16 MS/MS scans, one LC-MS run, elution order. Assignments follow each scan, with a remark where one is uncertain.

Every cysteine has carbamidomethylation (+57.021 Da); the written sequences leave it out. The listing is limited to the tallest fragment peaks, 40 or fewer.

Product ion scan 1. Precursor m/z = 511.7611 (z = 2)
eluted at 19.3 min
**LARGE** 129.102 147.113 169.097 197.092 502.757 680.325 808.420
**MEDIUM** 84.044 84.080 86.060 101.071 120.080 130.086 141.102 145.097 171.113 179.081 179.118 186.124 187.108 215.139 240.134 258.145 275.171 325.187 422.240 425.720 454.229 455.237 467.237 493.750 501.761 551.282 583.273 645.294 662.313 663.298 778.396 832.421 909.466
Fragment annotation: 147.113 (y_1 +K), 275.171 (y_2 +Q), 422.240 (y_3 +F), 551.282 (y_4 +E), 680.325 (y_5 +E), 808.420 (y_6 +K), 909.466 (y_7 +T), 455.237 (y_7^2+), 129.102 (y_1-H2O), 130.086 (y_1-NH3), 258.145 (y_2-NH3), 662.313 (y_5-H2O), 663.298 (y_5-NH3), 197.092 (b_2-H2O), 325.187 (b_3-H2O), 454.229 (b_4-H2O), 583.273 (b_5-H2O), 86.060 (a_1), 187.108 (a_2), 502.757 (precursor-H2O^2+), 84.044 (imm E-H2O), 84.080 (imm K-NH3), 101.071 (imm Q), 120.080 (imm F)
Interpretation: [Acetyl]-ATKEEFQK
Certainty: 90%
Close rivals: none
Theoretical neutral mass: 1021.5080 Da | Precursor mass error: -0.4 ppm | Share of listed intensity explained: 72% | Cleavages seen: 7 of 7

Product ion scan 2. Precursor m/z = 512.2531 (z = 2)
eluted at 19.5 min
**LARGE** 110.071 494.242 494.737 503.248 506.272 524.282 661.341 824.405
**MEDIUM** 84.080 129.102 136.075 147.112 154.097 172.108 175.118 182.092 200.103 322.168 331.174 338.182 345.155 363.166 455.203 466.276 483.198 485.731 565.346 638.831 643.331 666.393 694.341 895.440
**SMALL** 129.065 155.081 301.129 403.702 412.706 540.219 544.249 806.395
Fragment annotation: -
Interpretation: none found

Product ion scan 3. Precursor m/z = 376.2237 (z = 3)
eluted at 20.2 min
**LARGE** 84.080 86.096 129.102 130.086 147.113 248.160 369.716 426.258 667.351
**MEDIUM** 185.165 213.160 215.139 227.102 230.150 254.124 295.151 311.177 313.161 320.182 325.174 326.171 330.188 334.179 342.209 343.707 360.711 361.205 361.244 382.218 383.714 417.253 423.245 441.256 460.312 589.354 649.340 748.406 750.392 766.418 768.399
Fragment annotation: 147.113 (y_1 +K), 248.160 (y_2 +T), 361.244 (y_3 +I), 460.312 (y_4 +V), 589.354 (y_5 +E), 343.707 (y_6^2+ +P), 313.161 (b_2 +[Acetyl]-NR), 441.256 (b_3 +K), 667.351 (b_5 +PE), 334.179 (b_5^2+), 766.418 (b_6 +V), 383.714 (b_6^2+), 129.102 (y_1-H2O), 130.086 (y_1-NH3), 230.150 (y_2-H2O), 295.151 (b_2-H2O), 423.245 (b_3-H2O), 649.340 (b_5-H2O), 325.174 (b_5-H2O^2+), 748.406 (b_6-H2O), 185.165 (int. VI-CO), 213.160 (int. VI), 215.139 (int. IT), 227.102 (int. PE), 326.171 (int. PEV), 84.080 (imm K-NH3), 86.096 (imm L/I)
Interpretation: [Acetyl]-NRKPEVITK
Certainty: 90%
Close rivals: none
Theoretical neutral mass: 1125.6506 Da | Precursor mass error: -1.2 ppm | Share of listed intensity explained: 71% | Cleavages seen: 7 of 8

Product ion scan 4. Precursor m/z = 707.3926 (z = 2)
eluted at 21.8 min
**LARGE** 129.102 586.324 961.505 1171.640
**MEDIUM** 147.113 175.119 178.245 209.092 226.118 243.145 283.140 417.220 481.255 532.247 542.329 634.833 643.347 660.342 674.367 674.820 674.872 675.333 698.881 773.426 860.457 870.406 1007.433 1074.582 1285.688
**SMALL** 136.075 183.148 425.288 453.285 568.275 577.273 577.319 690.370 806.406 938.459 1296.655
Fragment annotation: 175.119 (y_1 +R), 417.220 (y_3 +QN), 532.247 (y_4 +N[Deamidated]), 660.342 (y_5 +K), 773.426 (y_6 +I), 860.457 (y_7 +S), 961.505 (y_8 +T), 481.255 (y_8^2+), 1074.582 (y_9 +I), 1171.640 (y_10 +P), 586.324 (y_10^2+), 1285.688 (y_11 +N), 643.347 (y_11^2+), 243.145 (b_2 +KN), 453.285 (b_4 +PI), 577.319 (y_10-H2O^2+), 634.833 (y_11-NH3^2+), 226.118 (b_2-NH3), 425.288 (a_4), 698.881 (precursor-NH3^2+)
Interpretation: KNPITSIKN[Deamidated]QNR
Certainty: 95%
Close rivals: none
Theoretical neutral mass: 1412.7736 Da | Precursor mass error: -2.1 ppm | Share of listed intensity explained: 65% | Cleavages seen: 10 of 11

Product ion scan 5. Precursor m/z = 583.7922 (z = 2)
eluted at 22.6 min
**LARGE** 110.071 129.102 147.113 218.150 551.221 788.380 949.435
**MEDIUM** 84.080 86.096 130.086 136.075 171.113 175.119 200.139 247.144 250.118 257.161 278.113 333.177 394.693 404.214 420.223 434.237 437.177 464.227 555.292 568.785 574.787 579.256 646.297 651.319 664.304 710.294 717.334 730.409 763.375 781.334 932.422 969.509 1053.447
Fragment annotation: 147.113 (y_1 +K), 218.150 (y_2 +A), 333.177 (y_3 +D), 404.214 (y_4 +A), 730.409 (y_7 +NIV), 434.237 (y_8^2+ +H), 437.177 (b_4), 551.221 (b_5 +N), 664.304 (b_6 +I), 763.375 (b_7 +V), 949.435 (b_9 +AD), 129.102 (y_1-H2O), 130.086 (y_1-NH3), 200.139 (y_2-H2O), 646.297 (b_6-H2O), 574.787 (precursor-H2O^2+), 171.113 (int. VA), 84.080 (imm K-NH3), 86.096 (imm L/I), 110.071 (imm H)
Interpretation: [Delta:H(2)C(2)]-SGEHNIVADAK
Certainty: 85%
Close rivals: none
Theoretical neutral mass: 1165.5728 Da | Precursor mass error: -2.5 ppm | Share of listed intensity explained: 62% | Cleavages seen: 8 of 10

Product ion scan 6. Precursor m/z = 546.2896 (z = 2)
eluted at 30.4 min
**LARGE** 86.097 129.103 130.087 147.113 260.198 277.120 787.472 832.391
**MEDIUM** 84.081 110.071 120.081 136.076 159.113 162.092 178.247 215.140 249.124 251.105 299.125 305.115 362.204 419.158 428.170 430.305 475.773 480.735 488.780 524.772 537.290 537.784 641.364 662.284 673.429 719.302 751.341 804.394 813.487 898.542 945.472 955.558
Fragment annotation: 147.113 (y_1 +K), 260.198 (y_2 +L), 430.305 (y_4 +GI), 673.429 (y_6 +KD), 787.472 (y_7 +N), 475.773 (y_8^2+ +Y), 305.115 (b_2 +[Delta:H(2)C(2)]-DY), 419.158 (b_3 +N), 662.284 (b_5 +KD), 719.302 (b_6 +G), 832.391 (b_7 +I), 945.472 (b_8 +L), 129.103 (y_1-H2O), 130.087 (y_1-NH3), 277.120 (a_2), 804.394 (a_7), 537.290 (precursor-H2O^2+), 537.784 (precursor-NH3^2+), 84.081 (imm K-NH3), 86.097 (imm L/I), 136.076 (imm Y)
Interpretation: [Delta:H(2)C(2)]-DYNKDGILK
Certainty: 75%
Close rivals: none

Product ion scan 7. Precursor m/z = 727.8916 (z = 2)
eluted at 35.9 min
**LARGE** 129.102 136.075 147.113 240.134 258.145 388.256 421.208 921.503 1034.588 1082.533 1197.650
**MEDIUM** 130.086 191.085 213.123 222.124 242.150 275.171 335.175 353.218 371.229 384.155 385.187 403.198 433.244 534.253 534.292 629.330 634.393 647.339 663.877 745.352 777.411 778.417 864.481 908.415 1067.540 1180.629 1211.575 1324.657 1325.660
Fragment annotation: 147.113 (y_1 +K), 275.171 (y_2 +Q), 388.256 (y_3 +L), 634.393 (y_5 +FV), 864.481 (y_7 +TE), 921.503 (y_8 +G), 1034.588 (y_9 +L), 1197.650 (y_10 +Y), 258.145 (b_2 +EK), 421.208 (b_3 +Y), 534.292 (b_4 +L), 1067.540 (b_9), 1180.629 (b_10 +L), 129.102 (y_1-H2O), 130.086 (y_1-NH3), 371.229 (y_3-NH3), 240.134 (b_2-H2O), 403.198 (b_3-H2O), 242.150 (int. LQ), 136.075 (imm Y)
Interpretation: EKYLGTEFVLQK
Certainty: 90%
Close rivals: none
Theoretical neutral mass: 1453.7817 Da | Precursor mass error: -9.0 ppm | Share of listed intensity explained: 73% | Cleavages seen: 8 of 11

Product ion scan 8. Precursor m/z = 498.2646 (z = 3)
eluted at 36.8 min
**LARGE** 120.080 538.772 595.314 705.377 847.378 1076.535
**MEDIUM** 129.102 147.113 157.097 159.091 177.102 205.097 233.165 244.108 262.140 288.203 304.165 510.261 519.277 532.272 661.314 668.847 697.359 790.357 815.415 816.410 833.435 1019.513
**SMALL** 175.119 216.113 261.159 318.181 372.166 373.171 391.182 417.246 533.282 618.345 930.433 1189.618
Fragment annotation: 147.113 (y_1 +K), 262.140 (y_2 +D), 391.182 (y_3 +E), 519.277 (y_4 +K), 618.345 (y_5 +V), 705.377 (y_6 +S), 833.435 (y_7 +Q), 1019.513 (y_8 +W), 510.261 (y_8^2+), 1076.535 (y_9 +G), 538.772 (y_9^2+), 1189.618 (y_10 +L), 595.314 (y_10^2+), 668.847 (y_11^2+ +F), 697.359 (y_12^2+ +G), 157.097 (b_2 +VG), 304.165 (b_3 +F), 417.246 (b_4 +L), 373.171 (y_3-H2O), 816.410 (y_7-NH3), 129.102 (a_2), 177.102 (int. GF-CO), 205.097 (int. GF), 216.113 (int. GW-CO), 233.165 (int. FL-CO), 244.108 (int. GW), 261.159 (int. FL), 318.181 (int. GFL), 372.166 (int. GWQ), 120.080 (imm F), 159.091 (imm W)
Interpretation: VGFLGWQSVKEDK
Certainty: 99%
Close rivals: none
Theoretical neutral mass: 1491.7722 Da | Precursor mass error: -0.1 ppm | Share of listed intensity explained: 82% | Cleavages seen: 12 of 12 | Cleavage: one end was not made by the enzyme

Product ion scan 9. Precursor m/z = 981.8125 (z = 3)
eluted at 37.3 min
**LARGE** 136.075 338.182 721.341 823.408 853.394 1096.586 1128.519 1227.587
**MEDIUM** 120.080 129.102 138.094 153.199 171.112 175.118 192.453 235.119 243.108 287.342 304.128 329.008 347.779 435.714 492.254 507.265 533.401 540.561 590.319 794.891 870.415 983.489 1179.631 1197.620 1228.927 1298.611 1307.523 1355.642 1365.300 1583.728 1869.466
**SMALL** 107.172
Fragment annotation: 175.118 (y_1 +R), 338.182 (y_2 +Y), 853.394 (y_6), 1128.519 (y_8 +FQ), 1227.587 (y_9 +V), 1298.611 (y_10 +A), 1355.642 (y_11 +G), 1583.728 (y_14 +GGN), 171.112 (b_2 +AV), 507.265 (b_5 +AQH), 870.415 (b_8 +PHE), 435.714 (b_8^2+), 983.489 (b_9 +L), 492.254 (b_9^2+), 1096.586 (b_10 +I), 1197.620 (b_11 +T), 794.891 (b_15^2+), 823.408 (b_16^2+ +G), 1179.631 (b_11-H2O), 590.319 (b_11-H2O^2+), 235.119 (int. HP), 243.108 (int. QN), 120.080 (imm F), 136.075 (imm Y)
Interpretation: AVAQHPHELITYGGNGAVFQNW[Oxidation]AQYR
Certainty: 70%
Close rivals: none

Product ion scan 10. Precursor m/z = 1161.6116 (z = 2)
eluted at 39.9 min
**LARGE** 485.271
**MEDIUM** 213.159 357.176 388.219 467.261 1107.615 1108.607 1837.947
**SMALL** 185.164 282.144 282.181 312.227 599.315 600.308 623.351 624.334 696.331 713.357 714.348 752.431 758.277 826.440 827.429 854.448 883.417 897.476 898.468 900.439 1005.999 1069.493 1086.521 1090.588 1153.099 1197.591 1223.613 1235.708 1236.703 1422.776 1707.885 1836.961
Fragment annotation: 388.219 (y_4), 485.271 (y_5 +P), 600.308 (y_6 +N[Deamidated]), 714.348 (y_7 +N), 827.429 (y_8 +I), 898.468 (y_9 +A), 1108.607 (y_11 +PL), 1236.703 (y_12 +K), 1422.776 (y_13 +W), 1707.885 (y_16 +GNN), 854.448 (y_16^2+), 1005.999 (y_19^2+ +STD), 213.159 (b_2 +VL), 312.227 (b_3 +V), 900.439 (b_9), 1086.521 (b_10 +W), 1837.947 (b_17), 467.261 (y_5-H2O), 696.331 (y_7-H2O), 1090.588 (y_11-H2O), 883.417 (b_9-NH3), 1069.493 (b_10-NH3), 1197.591 (b_11-NH3), 185.164 (a_2), 1153.099 (precursor-NH3^2+), 282.144 (int. PPS), 282.181 (int. PLA), 624.334 (int. PLAINN[Deamidated])
Interpretation: VLVSTDGNNWKPLAINN[Deamidated]PPSGK
Certainty: 50%
Close rivals: VLVSTDGNNWKPLAIN[Deamidated]NPPSGK 30%
Same sequence; the site is what is uncertain.

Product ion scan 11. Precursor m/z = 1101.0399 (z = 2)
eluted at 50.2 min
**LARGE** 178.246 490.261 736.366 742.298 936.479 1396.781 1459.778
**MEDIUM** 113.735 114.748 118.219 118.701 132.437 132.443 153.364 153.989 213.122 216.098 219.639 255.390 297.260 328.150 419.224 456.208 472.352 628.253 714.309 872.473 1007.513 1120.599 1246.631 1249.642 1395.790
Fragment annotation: 419.224 (y_4), 490.261 (y_5 +A), 736.366 (y_7 +M[Oxidation]V), 936.479 (y_9 +SI), 1007.513 (y_10 +A), 1120.599 (y_11 +L), 1249.642 (y_12 +E), 1459.778 (y_14 +PI), 213.122 (b_2 +[Delta:H(2)C(2)]-VS), 328.150 (b_3 +D), 456.208 (b_4 +Q), 628.253 (b_6 +DG), 742.298 (b_7 +N), 216.098 (int. SQ)
Interpretation: [Delta:H(2)C(2)]-VSDQDGNPIELASIM[Oxidation]VASQGK
Certainty: 90%
Close rivals: none
Theoretical neutral mass: 2200.0682 Da | Precursor mass error: -1.3 ppm | Share of listed intensity explained: 52% | Cleavages seen: 12 of 20

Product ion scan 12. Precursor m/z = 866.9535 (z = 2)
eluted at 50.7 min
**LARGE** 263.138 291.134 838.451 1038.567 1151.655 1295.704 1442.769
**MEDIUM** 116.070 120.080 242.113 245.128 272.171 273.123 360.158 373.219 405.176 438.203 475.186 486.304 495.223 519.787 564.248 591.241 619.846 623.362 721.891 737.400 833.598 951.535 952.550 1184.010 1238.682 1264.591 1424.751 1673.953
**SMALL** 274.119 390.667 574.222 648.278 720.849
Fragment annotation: 272.171 (y_2 +PR), 373.219 (y_3 +T), 486.304 (y_4 +L), 623.362 (y_5 +H), 737.400 (y_6 +N), 838.451 (y_7 +T), 951.535 (y_8 +I), 1038.567 (y_9 +S), 519.787 (y_9^2+), 1151.655 (y_10 +L), 1238.682 (y_11 +S), 619.846 (y_11^2+), 1295.704 (y_12 +G), 1442.769 (y_13 +F), 721.891 (y_13^2+), 291.134 (b_2 +[Acetyl]-TF), 438.203 (b_3 +F), 495.223 (b_4 +G), 1424.751 (y_13-H2O), 273.123 (b_2-H2O), 564.248 (b_5-H2O), 116.070 (a_1), 263.138 (a_2), 120.080 (imm F)
Interpretation: [Acetyl]-TFFGSLSITNHLTPR
Certainty: 80%
Close rivals: none

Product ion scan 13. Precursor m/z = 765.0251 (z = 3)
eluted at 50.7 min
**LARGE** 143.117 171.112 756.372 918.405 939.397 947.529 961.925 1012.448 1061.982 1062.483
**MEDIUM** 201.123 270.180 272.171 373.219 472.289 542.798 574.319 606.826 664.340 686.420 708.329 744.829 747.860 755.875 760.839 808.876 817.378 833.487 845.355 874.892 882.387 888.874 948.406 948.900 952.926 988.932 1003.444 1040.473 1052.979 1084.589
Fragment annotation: -
Interpretation: none found

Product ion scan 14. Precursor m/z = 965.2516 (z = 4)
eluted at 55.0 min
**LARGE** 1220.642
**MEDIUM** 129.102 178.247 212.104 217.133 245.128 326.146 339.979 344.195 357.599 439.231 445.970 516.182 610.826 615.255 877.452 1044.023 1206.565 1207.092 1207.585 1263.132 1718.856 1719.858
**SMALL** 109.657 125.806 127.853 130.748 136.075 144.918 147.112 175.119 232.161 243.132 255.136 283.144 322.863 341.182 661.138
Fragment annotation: 175.119 (y_1 +R), 877.452 (y_8), 439.231 (y_8^2+), 1220.642 (y_11 +PFV), 610.826 (y_11^2+), 1718.856 (b_16), 1044.023 (b_20^2+), 1263.132 (b_24^2+), 283.144 (a_2), 212.104 (int. NP), 217.133 (int. PF-CO), 243.132 (int. EL), 245.128 (int. PF), 326.146 (int. PNN), 344.195 (int. PFV), 136.075 (imm Y), 1719.858 (b_16 isotope)
Interpretation: YFNPIGAHPTAHIGELPN[Deamidated]GVPNNLIPFVTQTAMGIR
Certainty: 40%
Close rivals: YFN[Deamidated]PIGAHPTAHIGELPNGVPNNLIPFVTQTAMGIR 15%
Same sequence; the site is what is uncertain.

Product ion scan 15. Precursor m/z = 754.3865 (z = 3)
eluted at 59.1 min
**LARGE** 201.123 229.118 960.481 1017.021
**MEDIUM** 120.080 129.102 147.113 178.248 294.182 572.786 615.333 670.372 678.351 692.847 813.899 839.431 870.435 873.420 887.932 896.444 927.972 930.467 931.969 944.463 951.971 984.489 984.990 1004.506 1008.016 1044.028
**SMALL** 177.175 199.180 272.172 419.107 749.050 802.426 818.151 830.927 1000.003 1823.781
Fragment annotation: 147.113 (y_1 +K), 294.182 (y_2 +F), 839.431 (y_15^2+), 896.444 (y_16^2+ +N), 931.969 (y_17^2+ +A), 960.481 (y_18^2+ +G), 1017.021 (y_19^2+ +L), 678.351 (y_19^3+), 229.118 (b_2 +DI), 129.102 (y_1-H2O), 887.932 (y_16-NH3^2+), 951.971 (y_18-NH3^2+), 1008.016 (y_19-H2O^2+), 201.123 (a_2), 120.080 (imm F)
Interpretation: DILGANPIAIQIPIGAEENFK + a calcium ion in place of two protons (+37.947 Da) (site open)
Certainty: 40%
Close rivals: none

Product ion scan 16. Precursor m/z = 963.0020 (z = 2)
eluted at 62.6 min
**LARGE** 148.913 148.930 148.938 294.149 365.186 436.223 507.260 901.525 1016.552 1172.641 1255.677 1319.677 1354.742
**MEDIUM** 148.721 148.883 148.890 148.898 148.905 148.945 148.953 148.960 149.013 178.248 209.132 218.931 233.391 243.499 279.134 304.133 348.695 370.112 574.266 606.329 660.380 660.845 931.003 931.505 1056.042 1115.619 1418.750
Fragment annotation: -
Interpretation: none found

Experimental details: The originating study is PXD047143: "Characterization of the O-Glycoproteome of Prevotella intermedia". Sample source (organism): Prevotella intermedia ATCC 25611 = DSM 20706. Sample details: strain: ATCC 25611. The proteins had been digested by trypsin. Acquired on Orbitrap Fusion Lumos.